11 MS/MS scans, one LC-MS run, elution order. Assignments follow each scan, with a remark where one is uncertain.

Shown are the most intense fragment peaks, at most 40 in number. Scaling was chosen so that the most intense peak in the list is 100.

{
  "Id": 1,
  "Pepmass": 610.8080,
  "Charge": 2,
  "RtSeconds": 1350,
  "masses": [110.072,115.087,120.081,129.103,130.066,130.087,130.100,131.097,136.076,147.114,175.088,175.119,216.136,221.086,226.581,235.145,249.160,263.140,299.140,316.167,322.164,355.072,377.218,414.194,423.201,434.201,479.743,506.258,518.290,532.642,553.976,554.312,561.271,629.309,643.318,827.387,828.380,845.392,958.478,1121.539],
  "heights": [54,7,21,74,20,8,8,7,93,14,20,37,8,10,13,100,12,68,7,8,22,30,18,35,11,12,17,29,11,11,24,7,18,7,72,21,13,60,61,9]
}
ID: VYLW[Oxidation]HETTR
Confidence: 75%
Neutral mass: 1219.601 Da
Peak labels:
110.072  immonium H
136.076  immonium Y
175.119  y(1)+
235.145  a(2)+
263.140  b(2)+
316.167  internal LW[Oxidation]
322.164  y(5)++
377.218  y(3)+
414.194  y(6)-H2O++
423.201  y(6)++
479.743  y(7)++
506.258  y(4)+
561.271  y(8)++
643.318  y(5)+
827.387  y(6)-H2O+
845.392  y(6)+
958.478  y(7)+
1121.539  y(8)+

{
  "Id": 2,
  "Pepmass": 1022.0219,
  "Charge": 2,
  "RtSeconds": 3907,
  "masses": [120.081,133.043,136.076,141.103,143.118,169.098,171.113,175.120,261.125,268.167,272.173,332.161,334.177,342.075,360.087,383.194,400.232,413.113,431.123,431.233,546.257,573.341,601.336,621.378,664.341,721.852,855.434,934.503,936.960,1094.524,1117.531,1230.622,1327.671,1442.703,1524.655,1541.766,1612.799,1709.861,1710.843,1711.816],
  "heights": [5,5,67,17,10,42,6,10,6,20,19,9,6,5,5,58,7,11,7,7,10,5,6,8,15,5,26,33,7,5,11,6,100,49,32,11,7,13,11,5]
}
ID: GIYPAVDPLD[Dehydrated]STSTMLQPR
Confidence: 40%
Not ruled out: GIYPAVDPLDST[Dehydrated]STMLQPR (15%); GIYPAVDPLDSTST[Dehydrated]MLQPR (15%); GIYPAVDPLDS[Dehydrated]TSTMLQPR (10%)
Same sequence; the site is what is uncertain.
Neutral mass: 2042.029 Da
Peak labels under the best match:
136.076  immonium Y
141.103  internal PA-CO
143.118  a(2)+
169.098  internal PA
171.113  b(2)+
175.120  y(1)+
261.125  internal YP
268.167  internal PAV
272.173  y(2)+
332.161  internal YPA
334.177  b(3)+
383.194  internal PAVD
400.232  y(3)+
431.233  b(4)+
573.341  a(6)+
601.336  b(6)+
664.341  y(12)++
721.852  y(13)++
855.434  y(16)++
936.960  y(17)++
1117.531  y(10)+
1230.622  y(11)+
1327.671  y(12)+
1442.703  y(13)+
1541.766  y(14)+
1612.799  y(15)+
1709.861  y(16)+

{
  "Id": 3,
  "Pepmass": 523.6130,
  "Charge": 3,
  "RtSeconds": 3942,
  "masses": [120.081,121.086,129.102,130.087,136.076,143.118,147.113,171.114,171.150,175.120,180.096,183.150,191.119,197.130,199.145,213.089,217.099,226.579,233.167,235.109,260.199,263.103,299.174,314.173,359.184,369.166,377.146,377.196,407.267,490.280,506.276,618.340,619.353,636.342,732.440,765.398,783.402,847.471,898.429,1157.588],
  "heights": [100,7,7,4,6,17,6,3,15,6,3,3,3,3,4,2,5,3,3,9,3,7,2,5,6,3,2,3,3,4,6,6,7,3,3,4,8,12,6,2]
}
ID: GIQITSGFFQIW[Oxidation]R
Confidence: 75%
Neutral mass: 1567.817 Da
Peak labels:
120.081  immonium F
143.118  a(2)+
171.114  b(2)+
175.120  y(1)+
299.174  b(3)+
359.184  y(2)-H2O+
377.196  y(2)+
490.280  y(3)+
618.340  y(4)+
1157.588  y(9)+

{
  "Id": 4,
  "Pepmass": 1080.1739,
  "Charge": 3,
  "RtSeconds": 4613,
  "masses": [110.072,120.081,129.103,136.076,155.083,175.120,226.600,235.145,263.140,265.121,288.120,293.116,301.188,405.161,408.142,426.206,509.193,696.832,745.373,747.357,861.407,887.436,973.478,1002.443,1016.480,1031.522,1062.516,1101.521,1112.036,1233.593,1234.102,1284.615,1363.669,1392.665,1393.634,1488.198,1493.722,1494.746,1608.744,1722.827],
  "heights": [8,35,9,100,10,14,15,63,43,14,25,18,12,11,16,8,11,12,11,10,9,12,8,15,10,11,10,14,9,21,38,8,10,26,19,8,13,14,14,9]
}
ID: YVYEDTPFC[Carbamidomethyl]LN[Deamidated]LIDTPGHVDFSYEVSR isolated at M+1
Confidence: 70%
Not ruled out: YVYEDTPFC[Carbamidomethyl]LNLIDTPGHVDFSYEVSR isolated at M+2 (20%)
Either deamidation, or the instrument picked a heavier isotope.
Source protein: Translation factor GUF1 homolog, chloroplastic (At5g08650, Q9FNM5); Neutral mass: 3237.500 Da (M+1 peak)
Peak labels under the best match:
110.072  immonium H
120.081  immonium F
136.076  immonium Y
155.083  internal PG
175.120  y(1)+
235.145  a(2)+
263.140  b(2)+
265.121  internal YE-CO
293.116  internal YE
405.161  internal PFC[Carbamidomethyl]
408.142  internal YED
426.206  b(3)+
509.193  internal YEDT
696.832  y(12)++
747.357  y(13)++
861.407  y(15)++
887.436  y(7)+
1002.443  y(8)+
1101.521  y(9)+
1112.036  y(19)++
1234.102  y(21)++
1284.615  y(22)++
1392.665  y(12)+
1488.198  y(25)++
1493.722  y(13)+
1608.744  y(14)+

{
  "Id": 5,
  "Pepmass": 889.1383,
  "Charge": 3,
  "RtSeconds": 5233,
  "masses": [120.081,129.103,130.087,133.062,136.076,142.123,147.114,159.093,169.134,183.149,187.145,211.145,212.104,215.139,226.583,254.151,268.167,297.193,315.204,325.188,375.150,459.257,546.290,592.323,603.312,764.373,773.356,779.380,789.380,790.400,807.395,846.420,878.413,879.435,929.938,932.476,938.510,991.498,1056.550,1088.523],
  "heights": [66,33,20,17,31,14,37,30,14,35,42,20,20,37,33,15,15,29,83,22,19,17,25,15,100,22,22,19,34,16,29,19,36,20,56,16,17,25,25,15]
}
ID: IGPSAQVVWPIVGQEILNGDVGGGFR
Confidence: 90%
Elemental formula: C121H189N33O35; Calculated monoisotopic mass: 2664.4024 Da; Bonds covered: 6 of 25; Neutral mass: 2664.393 Da; Specificity: one end was not made by the enzyme
Peak labels:
120.081  immonium F
159.093  immonium W
268.167  b(3)+
592.323  y(6)+
764.373  y(8)+
878.413  y(9)+
938.510  b(9)+
991.498  y(10)+

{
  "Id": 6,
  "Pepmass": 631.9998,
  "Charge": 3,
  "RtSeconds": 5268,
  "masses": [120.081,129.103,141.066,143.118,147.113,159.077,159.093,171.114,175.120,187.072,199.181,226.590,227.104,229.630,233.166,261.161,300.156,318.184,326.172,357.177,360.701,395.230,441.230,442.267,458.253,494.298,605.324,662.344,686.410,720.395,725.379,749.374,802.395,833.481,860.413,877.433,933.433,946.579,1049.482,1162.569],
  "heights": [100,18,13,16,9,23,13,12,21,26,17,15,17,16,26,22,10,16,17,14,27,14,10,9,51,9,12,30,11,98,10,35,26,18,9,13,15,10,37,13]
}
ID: GELGIFLIGDQSGFPWR isolated at M+2
Confidence: 99%
Elemental formula: C89H130N22O24; Calculated monoisotopic mass: 1890.9628 Da; Bonds covered: 11 of 16; Source protein: NAD(P)H-quinone oxidoreductase subunit H, chloroplastic (ndhH, P56753); Neutral mass: 1892.978 Da (M+2 peak)
Peak labels:
120.081  immonium F
143.118  internal LG-CO
159.077  a(2)+
159.093  immonium W
171.114  internal LG
175.120  y(1)+
187.072  b(2)+
229.630  y(3)++
233.166  internal IF-CO
261.161  internal IF
300.156  b(3)+
318.184  internal GIF
357.177  b(4)+
441.230  y(3)-NH3+
458.253  y(3)+
605.324  y(4)+
662.344  y(5)+
749.374  y(6)+
860.413  y(7)-NH3+
877.433  y(7)+
1049.482  y(9)+
1162.569  y(10)+

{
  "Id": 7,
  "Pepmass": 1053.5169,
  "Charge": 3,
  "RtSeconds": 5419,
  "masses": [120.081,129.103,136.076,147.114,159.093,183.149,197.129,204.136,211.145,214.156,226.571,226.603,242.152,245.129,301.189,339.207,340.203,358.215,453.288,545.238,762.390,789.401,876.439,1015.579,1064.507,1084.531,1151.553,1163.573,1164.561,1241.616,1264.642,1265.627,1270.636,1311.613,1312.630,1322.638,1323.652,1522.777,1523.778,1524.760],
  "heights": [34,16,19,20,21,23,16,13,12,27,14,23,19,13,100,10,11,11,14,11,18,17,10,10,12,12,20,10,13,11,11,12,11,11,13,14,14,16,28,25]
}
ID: GPIENLFDHLADPVANNAWSYATN[Deamidated]FVPGK
Confidence: 50%
Neutral mass: 3157.529 Da
Peak labels:
120.081  immonium F
129.103  y(1)-H2O+
136.076  immonium Y
147.114  y(1)+
159.093  immonium W
204.136  y(2)+
301.189  y(3)+
1084.531  y(10)+
1270.636  y(11)+
1322.638  b(12)+
1323.652  y(12)-H2O+

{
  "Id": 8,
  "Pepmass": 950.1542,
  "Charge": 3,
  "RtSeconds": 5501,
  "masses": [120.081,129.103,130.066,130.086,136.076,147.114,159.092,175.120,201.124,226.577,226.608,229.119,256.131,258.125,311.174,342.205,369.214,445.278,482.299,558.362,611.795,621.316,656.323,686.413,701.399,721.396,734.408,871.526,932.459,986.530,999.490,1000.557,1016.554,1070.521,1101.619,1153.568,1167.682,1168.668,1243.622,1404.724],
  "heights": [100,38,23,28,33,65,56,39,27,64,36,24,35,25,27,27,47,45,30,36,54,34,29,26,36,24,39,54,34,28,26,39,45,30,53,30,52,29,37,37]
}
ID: SPAILLC[Carbamidomethyl]DEATSALDSTTEAEILNALK isolated at M+2
Confidence: 90%
Elemental formula: C121H204N30O46S; Calculated monoisotopic mass: 2845.4267 Da; Bonds covered: 11 of 26; Neutral mass: 2847.441 Da (M+2 peak)
Peak labels:
129.103  y(1)-H2O+
130.086  y(1)-NH3+
147.114  y(1)+
256.131  b(3)+
369.214  b(4)+
445.278  y(4)+
482.299  b(5)+
558.362  y(5)+
871.526  y(8)+
999.490  b(9)+
1070.521  b(10)+
1101.619  y(10)+
1153.568  b(11)-H2O+
1404.724  y(13)+

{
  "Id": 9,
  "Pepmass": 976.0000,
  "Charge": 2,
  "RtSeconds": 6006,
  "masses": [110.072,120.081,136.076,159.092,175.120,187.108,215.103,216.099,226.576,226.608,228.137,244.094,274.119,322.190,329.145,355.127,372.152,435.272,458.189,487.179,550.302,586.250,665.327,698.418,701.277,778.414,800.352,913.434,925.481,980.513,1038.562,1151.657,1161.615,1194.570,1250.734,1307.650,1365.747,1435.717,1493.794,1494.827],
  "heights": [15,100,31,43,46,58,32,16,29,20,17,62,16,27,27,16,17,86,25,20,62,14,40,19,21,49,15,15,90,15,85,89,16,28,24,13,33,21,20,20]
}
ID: DVNEQDVLLFIDN[Deamidated]IFR
Confidence: 99%
Elemental formula: C88H135N21O29; Calculated monoisotopic mass: 1949.9735 Da; Bonds covered: 14 of 15; Source protein: ATP synthase subunit beta, chloroplastic (atpB, P19366); Neutral mass: 1949.985 Da
Peak labels:
120.081  immonium F
175.120  y(1)+
187.108  a(2)+
215.103  b(2)+
216.099  internal NE-CO
244.094  internal NE
322.190  y(2)+
329.145  b(3)+
372.152  internal NEQ
435.272  y(3)+
458.189  b(4)+
487.179  internal NEQD
550.302  y(4)+
586.250  b(5)+
665.327  y(5)+
701.277  b(6)+
778.414  y(6)+
800.352  b(7)+
913.434  b(8)+
925.481  y(7)+
1038.562  y(8)+
1151.657  y(9)+
1250.734  y(10)+
1365.747  y(11)+
1493.794  y(12)+

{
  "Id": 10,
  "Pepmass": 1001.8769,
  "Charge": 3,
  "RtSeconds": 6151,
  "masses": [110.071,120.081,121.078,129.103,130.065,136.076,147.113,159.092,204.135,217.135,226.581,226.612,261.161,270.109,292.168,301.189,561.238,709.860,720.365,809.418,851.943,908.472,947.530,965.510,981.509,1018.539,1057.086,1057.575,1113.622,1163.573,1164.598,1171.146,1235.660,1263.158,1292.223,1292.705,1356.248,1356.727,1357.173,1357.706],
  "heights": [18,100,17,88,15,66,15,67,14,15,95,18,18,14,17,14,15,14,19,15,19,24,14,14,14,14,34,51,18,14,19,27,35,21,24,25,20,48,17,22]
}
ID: YKELQ[Deamidated]DIIAILGLDELSEEDRLTVAR
Confidence: 80%
Not ruled out: YKELQDIIAILGLDELSEEDRLTVAR isolated at M+1 (10%)
Either deamidation, or the instrument picked a heavier isotope.
Source protein: ATP synthase subunit beta, chloroplastic (atpB, P19366); Neutral mass: 3002.609 Da
Peak labels under the best match:
136.076  immonium Y
292.168  b(2)+
851.943  y(15)++
908.472  y(16)++
1057.086  y(19)++
1057.575  b(9)-H2O+
1113.622  y(20)++
1171.146  y(21)++
1235.660  y(22)++
1292.223  y(23)++
1356.727  y(24)++

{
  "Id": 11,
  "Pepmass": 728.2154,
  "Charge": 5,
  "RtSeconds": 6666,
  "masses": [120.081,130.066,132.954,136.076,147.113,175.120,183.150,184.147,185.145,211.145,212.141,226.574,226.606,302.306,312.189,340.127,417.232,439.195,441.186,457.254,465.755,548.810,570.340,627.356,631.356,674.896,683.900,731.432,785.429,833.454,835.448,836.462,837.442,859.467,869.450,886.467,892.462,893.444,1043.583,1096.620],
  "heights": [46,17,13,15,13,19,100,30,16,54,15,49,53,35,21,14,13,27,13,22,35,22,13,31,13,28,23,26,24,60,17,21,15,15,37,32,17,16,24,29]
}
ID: DSHIPVLAPLPIGFAVFMVHLATIPITGTGINPAR isolated at M+1
Confidence: 90%
Elemental formula: C170H271N43O43S; Calculated monoisotopic mass: 3635.0062 Da; Bonds covered: 11 of 34; Source protein: Aquaporin PIP2-7 (PIP2-7, P93004); Neutral mass: 3636.041 Da (M+1 peak)
Peak labels:
120.081  immonium F
175.120  y(1)+
340.127  b(3)+
417.232  b(8)++
457.254  y(4)+
465.755  b(9)++
548.810  y(11)++
570.340  y(5)+
627.356  y(6)+
785.429  y(8)+
833.454  b(8)+
869.450  y(9)-NH3+
886.467  y(9)+
1043.583  b(10)+
1096.620  y(11)+

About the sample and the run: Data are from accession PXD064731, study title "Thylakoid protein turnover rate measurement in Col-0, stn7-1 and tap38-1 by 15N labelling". The origin of the sample is Arabidopsis thaliana. Sample conditions: strain: Col-0; genotype: wild type; treatment: 15N metabolic labelling. Digested with trypsin. Data were collected with HCD fragmentation on Orbitrap Exploris 240.